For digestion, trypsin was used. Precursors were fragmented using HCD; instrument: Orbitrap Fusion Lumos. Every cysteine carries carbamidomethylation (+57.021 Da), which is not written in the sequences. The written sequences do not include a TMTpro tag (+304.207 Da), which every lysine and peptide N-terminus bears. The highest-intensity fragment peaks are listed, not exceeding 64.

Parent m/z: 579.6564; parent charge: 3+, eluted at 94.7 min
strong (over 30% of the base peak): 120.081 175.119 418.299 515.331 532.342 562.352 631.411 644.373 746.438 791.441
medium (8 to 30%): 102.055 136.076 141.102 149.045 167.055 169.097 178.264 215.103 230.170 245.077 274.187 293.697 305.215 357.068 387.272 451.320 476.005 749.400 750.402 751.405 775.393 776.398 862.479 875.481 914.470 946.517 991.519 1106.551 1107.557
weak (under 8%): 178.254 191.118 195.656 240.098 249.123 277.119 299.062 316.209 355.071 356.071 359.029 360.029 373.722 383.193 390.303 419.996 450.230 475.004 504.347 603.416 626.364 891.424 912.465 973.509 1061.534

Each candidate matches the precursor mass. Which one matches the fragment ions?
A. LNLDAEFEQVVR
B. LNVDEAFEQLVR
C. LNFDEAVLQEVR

Best fit: B

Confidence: 99%
Marked peaks:
102.055 imm. E
120.081 imm. F
175.119 y1
215.103 internal-VD
245.077 internal-DE
249.123 internal-FE-CO
274.187 y2
277.119 internal-FE
305.215 whole tag
387.272 y3
390.303 a1
418.299 b1
504.347 a2
515.331 y4
532.342 b2
603.416 a3
626.364 y5-H2O
631.411 b3
644.373 y5
746.438 b4
791.441 y6
862.479 y7
875.481 b5
946.517 b6
973.509 y8-H2O
991.519 y8
1106.551 y9
1107.557 y9 M+1